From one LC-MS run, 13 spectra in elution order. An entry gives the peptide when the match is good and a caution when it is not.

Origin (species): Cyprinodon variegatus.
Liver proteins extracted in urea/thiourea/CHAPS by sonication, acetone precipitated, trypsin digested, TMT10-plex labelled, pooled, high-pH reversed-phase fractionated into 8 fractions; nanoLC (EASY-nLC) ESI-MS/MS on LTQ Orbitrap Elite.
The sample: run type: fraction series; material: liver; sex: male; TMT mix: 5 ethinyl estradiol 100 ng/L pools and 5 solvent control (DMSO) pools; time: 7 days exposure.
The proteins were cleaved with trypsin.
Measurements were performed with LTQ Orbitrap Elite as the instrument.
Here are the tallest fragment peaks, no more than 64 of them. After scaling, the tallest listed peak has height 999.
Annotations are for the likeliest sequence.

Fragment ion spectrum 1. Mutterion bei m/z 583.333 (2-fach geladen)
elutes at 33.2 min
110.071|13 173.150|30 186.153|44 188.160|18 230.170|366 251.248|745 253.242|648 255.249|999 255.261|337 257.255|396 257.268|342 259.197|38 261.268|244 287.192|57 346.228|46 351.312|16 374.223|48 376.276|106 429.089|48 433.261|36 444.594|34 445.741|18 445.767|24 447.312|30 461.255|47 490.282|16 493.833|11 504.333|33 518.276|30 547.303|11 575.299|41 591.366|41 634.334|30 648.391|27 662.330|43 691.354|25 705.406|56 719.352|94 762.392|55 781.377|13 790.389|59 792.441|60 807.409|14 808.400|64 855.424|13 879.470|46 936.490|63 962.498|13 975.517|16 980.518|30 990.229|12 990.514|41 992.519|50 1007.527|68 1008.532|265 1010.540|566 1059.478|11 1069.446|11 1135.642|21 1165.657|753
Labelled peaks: prec (1165.657); tag ion (230.170); y1 (376.276); b7 (719.352); y7 (792.441); b8 (790.389); b1 (287.192); y6 (705.406); a8 (762.392); b2 (374.223); b3 (461.255); a2 (346.228); y8 (879.470); b6 (662.330); y4 (591.366); b5 (575.299); a1 (259.197); a3 (433.261); y3 (504.333); a6 (634.334); y2 (447.312); b4 (518.276); y5 (648.391); a7 (691.354); a4 (490.282); a5 (547.303)
Candidate: [+229.1629]-GSSGGSGAK[+229.1629]
Probability correct: 0.90
Elemental formula: C42[13C]8H86N12[15N]2O17
Matched intensity: 30%
Measured neutral mass: 1164.651 Da
Order not fixed by the main ion series: none

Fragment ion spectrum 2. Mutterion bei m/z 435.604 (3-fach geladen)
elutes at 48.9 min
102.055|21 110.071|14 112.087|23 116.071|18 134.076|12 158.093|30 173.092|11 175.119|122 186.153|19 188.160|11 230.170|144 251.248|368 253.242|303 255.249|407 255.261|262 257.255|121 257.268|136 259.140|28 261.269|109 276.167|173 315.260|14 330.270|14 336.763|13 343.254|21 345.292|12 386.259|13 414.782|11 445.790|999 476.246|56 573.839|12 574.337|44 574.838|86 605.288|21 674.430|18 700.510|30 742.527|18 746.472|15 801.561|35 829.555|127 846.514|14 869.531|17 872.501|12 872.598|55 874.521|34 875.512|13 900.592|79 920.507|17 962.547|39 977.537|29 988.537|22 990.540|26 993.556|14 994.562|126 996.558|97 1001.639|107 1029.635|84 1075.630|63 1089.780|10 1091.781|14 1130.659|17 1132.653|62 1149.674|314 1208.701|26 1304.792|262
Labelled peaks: prec (1304.792); y2 (276.167); tag ion (230.170); b3 (829.555); y1 (175.119); a5 (1001.639); b5 (1029.635); b4 (900.592); y4 (476.246); a4 (872.598); y6 (962.547); a3 (801.561); b2 (700.510); y1-NH3 (158.093); y2-NH3 (259.140); immonium R-NH3 (112.087); b1 (343.254); y5 (605.288); immonium E (102.055); a1 (315.260)
Candidate: [+229.1629]-LK[+229.1629]EAETR
Probability correct: 0.90
Elemental formula: C51[13C]8H103N13[15N]2O17
Matched intensity: 27%
Measured neutral mass: 1303.790 Da
Order not fixed by the main ion series: none

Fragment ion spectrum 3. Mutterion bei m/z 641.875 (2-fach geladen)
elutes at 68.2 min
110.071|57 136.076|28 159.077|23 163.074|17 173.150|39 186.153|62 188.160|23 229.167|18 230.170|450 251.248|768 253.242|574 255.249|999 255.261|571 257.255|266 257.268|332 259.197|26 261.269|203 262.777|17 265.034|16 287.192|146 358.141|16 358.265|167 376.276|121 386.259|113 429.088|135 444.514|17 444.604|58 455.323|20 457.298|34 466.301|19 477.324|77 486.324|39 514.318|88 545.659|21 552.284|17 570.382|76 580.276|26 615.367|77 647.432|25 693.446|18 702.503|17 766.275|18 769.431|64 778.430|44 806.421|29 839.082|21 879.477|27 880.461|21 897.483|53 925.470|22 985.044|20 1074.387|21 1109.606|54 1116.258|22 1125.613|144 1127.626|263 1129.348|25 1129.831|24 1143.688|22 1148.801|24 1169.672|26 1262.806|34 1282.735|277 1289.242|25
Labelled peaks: tag ion (230.170); prec (1282.735); a2 (358.265); b1 (287.192); y1 (376.276); b2 (386.259); b3 (514.318); y2 (477.324); y4 (769.431); y5 (897.483); a5 (778.430); a3 (486.324); b5 (806.421); immonium Y (136.076); y5-H2O (879.477); a1 (259.197); y5-NH3 (880.461)
Candidate: [+229.1629]-GVQEYTK[+229.1629]
Probability correct: 0.55
Measured neutral mass: 1281.735 Da

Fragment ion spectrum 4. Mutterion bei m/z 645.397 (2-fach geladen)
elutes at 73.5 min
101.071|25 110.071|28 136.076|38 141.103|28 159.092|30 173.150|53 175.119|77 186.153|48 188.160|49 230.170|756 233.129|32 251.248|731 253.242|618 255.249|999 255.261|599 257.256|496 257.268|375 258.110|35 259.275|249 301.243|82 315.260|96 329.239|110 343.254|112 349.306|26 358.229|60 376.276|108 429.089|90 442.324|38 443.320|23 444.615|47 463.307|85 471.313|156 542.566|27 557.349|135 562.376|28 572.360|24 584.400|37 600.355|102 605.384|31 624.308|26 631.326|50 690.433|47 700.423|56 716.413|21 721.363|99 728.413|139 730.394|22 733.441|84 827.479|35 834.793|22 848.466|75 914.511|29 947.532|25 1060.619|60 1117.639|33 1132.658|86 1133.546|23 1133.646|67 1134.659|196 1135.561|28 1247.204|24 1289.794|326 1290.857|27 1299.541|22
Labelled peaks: tag ion (230.170); b2 (471.313); b4 (728.413); b1 (343.254); y1 (376.276); b3 (600.355); a1 (315.260); y2 (463.307); a4 (700.423); y4 (690.433); b5 (827.479); b6 (914.511); y3 (562.376); y6 (947.532); immonium Q (101.071); a3 (572.360); a2 (443.320)
Candidate: [+229.1629]-LQEQVSK[+229.1629]
Probability correct: 0.80
Measured neutral mass: 1288.779 Da

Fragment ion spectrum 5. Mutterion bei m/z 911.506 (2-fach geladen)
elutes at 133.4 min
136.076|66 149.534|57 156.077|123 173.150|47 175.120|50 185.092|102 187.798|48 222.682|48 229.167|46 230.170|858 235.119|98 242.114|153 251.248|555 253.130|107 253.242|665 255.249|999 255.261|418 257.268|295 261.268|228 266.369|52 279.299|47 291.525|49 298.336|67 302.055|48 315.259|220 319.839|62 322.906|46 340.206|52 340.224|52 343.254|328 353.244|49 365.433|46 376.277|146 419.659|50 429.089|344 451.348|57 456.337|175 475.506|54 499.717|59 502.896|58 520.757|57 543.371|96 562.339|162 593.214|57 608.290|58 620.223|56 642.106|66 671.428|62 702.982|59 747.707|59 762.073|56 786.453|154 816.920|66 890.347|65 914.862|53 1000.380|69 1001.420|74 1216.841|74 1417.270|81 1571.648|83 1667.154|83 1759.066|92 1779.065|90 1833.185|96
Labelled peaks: tag ion (230.170); b1 (343.254); a1 (315.259); b2 (456.337); y3 (562.339); b6 (786.453); y1 (376.277); b3 (543.371); b5 (671.428)
Candidate: [+229.1629]-LLSAGDMTEIGEK[+229.1629]
Probability correct: 0.85
Elemental formula: C73[13C]8H138N16[15N]2O26S
Matched intensity: 25%
Measured neutral mass: 1820.997 Da
Order not fixed by the main ion series: A4-G5, M7-I10, G11-E12

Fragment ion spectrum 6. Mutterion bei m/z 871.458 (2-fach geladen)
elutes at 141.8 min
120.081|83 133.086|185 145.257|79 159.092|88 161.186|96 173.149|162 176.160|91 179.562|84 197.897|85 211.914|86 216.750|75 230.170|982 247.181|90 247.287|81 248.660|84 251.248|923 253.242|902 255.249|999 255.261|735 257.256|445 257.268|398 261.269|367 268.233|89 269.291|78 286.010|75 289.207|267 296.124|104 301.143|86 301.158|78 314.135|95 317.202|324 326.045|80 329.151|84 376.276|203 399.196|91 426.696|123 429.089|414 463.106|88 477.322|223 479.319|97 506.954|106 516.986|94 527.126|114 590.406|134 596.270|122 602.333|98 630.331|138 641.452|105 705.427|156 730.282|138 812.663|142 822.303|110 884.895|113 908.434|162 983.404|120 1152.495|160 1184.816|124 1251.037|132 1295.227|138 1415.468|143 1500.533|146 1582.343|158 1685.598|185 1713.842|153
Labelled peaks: tag ion (230.170); b1 (317.202); a1 (289.207); y2 (477.322); y1 (376.276); b6 (908.434); b8 (1152.495); y4 (705.427); b4 (630.331); y3 (590.406); a4 (602.333); immonium F (120.081)
Candidate: [+229.1629]-SPSEMFEDLTK[+229.1629]
Probability correct: 0.90
Elemental formula: C71[13C]8H126N14[15N]2O25S
Matched intensity: 23%
From protein: Sorting nexin-1 (A0A3Q2CTD2)
Organism: Cyprinodon variegatus
Measured neutral mass: 1740.901 Da
Order not fixed by the main ion series: P2-E4, M5-F6

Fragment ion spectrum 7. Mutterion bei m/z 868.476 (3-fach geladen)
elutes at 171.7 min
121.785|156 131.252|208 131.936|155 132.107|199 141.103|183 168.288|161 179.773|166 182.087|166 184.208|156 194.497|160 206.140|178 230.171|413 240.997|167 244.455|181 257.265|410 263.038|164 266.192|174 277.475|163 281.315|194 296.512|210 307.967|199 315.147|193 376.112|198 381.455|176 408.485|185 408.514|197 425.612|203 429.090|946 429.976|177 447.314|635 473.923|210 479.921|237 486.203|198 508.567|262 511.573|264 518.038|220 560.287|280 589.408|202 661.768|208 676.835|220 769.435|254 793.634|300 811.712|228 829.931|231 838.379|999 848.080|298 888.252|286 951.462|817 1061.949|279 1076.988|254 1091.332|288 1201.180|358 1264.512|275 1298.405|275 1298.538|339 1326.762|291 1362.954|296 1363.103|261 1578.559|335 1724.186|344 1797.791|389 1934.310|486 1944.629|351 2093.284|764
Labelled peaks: b5 (838.379); b6 (951.462); y2 (447.314); tag ion (230.171); b3 (560.287)
Candidate: [+229.1629]-DSQYDLVLADPAMGPGALIAK[+229.1629]
Probability correct: 0.45
Measured neutral mass: 2602.406 Da

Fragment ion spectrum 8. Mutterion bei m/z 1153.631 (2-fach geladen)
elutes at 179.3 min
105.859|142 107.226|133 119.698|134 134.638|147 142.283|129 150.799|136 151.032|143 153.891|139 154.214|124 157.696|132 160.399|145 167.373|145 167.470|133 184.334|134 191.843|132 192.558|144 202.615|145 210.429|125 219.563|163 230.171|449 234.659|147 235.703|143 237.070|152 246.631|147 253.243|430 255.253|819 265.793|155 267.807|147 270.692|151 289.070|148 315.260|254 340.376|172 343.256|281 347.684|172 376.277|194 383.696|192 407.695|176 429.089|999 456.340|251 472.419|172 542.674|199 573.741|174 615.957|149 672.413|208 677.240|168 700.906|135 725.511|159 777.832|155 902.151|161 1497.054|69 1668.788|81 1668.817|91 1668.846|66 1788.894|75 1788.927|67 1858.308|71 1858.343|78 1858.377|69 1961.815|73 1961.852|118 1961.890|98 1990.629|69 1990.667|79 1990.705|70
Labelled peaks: no assignments
Candidate: unknown
Measured neutral mass: 2305.247 Da

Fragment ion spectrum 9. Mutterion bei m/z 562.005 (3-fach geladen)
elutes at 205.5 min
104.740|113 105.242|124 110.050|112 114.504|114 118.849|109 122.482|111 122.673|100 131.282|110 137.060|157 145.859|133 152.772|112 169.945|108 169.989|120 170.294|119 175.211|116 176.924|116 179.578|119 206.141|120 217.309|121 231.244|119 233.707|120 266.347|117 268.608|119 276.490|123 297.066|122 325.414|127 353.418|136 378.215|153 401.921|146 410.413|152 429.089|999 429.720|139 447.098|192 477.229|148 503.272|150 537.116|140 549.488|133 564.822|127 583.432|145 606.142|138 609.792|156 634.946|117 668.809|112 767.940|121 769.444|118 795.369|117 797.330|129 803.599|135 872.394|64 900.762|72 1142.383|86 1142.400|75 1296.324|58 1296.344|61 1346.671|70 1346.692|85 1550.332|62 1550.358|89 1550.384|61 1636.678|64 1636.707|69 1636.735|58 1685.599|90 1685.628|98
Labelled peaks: no assignments
Candidate: no reliable match
Measured neutral mass: 1682.993 Da

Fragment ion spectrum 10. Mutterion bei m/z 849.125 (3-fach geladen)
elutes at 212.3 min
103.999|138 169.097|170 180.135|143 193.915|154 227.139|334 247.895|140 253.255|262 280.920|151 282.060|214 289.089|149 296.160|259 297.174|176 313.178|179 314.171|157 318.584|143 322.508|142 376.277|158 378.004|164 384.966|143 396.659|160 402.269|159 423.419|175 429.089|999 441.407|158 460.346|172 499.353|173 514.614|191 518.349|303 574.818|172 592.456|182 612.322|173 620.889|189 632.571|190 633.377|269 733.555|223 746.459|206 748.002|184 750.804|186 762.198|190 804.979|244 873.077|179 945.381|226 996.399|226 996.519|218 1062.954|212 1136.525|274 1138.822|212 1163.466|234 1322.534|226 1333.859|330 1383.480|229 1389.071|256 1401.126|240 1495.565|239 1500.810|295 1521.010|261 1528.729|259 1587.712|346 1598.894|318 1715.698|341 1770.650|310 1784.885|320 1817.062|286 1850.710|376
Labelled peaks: b2 (227.139); y3 (518.349); y4 (633.377); b3-H2O (296.160); y5 (746.459); y1 (376.277); b3 (314.171)
Candidate: [+42.0106]-ALSPAVSTLTENPTEVFLDAAK[+229.1629]
Probability correct: 0.90
Elemental formula: C111[13C]4H186N25[15N]O38
Matched intensity: 11%
From protein: Peptide-N(4)-(N-acetyl-beta-glucosaminyl)asparagine amidase (A0A3Q2CPZ5)
Organism: Cyprinodon variegatus
Measured neutral mass: 2544.353 Da
Order not fixed by the main ion series: A1-L2, P4-F17

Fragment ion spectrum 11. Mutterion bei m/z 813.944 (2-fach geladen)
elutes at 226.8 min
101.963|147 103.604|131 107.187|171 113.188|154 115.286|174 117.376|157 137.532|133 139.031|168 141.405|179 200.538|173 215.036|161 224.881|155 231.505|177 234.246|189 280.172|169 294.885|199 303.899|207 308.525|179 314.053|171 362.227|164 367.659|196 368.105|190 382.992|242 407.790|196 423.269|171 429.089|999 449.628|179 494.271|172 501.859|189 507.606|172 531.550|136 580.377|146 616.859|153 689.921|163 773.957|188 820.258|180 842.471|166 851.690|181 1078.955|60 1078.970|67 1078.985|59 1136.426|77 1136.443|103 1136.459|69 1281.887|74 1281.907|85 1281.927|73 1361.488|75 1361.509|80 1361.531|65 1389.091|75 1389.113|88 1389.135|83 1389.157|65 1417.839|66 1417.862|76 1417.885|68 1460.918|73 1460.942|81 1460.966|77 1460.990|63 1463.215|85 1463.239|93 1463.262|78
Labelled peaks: no assignments
Candidate: not identified
Measured neutral mass: 1625.873 Da

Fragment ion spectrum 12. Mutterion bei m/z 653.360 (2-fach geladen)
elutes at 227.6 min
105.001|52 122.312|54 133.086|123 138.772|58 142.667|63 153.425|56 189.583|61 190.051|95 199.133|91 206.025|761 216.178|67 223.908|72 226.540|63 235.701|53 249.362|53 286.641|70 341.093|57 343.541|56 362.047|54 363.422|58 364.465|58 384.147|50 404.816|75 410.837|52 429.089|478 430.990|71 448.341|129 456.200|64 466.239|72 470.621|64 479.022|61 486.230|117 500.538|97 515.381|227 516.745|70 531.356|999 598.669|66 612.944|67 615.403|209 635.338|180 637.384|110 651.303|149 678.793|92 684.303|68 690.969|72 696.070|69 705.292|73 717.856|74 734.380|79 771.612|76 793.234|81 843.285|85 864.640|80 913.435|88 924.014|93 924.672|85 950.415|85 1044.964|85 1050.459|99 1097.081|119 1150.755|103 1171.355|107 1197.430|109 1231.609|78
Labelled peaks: no assignments
Candidate: unknown
Measured neutral mass: 1304.705 Da

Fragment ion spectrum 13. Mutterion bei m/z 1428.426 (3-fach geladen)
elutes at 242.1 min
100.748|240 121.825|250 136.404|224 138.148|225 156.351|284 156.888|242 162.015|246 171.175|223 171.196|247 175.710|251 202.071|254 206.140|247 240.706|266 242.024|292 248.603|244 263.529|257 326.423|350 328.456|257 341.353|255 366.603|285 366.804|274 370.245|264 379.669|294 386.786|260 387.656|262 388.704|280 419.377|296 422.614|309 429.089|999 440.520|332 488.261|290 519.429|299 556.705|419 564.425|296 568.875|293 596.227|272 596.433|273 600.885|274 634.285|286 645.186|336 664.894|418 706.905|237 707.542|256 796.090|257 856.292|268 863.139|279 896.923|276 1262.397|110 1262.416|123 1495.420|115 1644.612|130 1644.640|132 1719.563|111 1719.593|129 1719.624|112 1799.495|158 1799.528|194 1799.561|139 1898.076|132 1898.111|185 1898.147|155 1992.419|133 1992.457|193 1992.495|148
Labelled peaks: no assignments
Candidate: no confident match
Measured neutral mass: 4282.256 Da